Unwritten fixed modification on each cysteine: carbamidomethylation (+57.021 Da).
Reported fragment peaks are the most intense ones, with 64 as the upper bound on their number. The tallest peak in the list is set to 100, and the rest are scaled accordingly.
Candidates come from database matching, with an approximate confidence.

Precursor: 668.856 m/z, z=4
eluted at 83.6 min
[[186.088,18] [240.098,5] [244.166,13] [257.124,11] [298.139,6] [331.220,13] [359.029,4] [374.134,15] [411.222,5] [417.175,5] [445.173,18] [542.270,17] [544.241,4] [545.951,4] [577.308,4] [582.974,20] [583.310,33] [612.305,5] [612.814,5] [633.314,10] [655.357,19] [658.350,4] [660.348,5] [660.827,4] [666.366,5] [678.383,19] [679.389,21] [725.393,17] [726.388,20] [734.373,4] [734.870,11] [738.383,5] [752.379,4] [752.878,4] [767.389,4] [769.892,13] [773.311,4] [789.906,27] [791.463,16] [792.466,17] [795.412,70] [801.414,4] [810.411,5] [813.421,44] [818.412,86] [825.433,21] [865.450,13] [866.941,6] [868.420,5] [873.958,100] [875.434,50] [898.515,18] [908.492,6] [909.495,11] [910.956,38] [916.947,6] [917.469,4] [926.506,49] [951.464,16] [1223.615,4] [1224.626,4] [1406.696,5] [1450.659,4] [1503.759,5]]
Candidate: (+43.01)-VRQDLASLPAELINQIGNRCHPK
Confidence in the match: confident
Formula: C113H190N38O35S
Theoretical neutral mass: 2671.3977 Da
Share of listed intensity explained: 49%
Species: Homo sapiens
Precursor neutral mass: 2671.395 Da
Order taken from the database: V1-D4, E11-I13, N14-I16, G17-H21, P22-K23
Interpreted peaks:
y2: 244.166
PAE internal: 298.139
LPAE internal: 411.222
b4: 542.270
y15^3: 582.974
y15^3+i: 583.310
y10^2: 612.305
b5: 655.357
b12-NH3^2: 660.348
b6: 726.388
y13^2: 789.906
b7-H2O: 795.412
b21^3: 810.411
b7: 813.421
y14^2: 825.433
y15-NH3^2: 865.450
y7: 868.420
y15^2: 873.958
a8: 898.515
b8-H2O: 908.492
b8: 926.506

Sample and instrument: Organism of origin: Homo sapiens. Experimental condition: strain: U2OS; treatment: untreated; time: 0 h; extract: His10-SUMO-2 conjugate purification (denaturing). Protease: trypsin. Fragment ions were generated by HCD.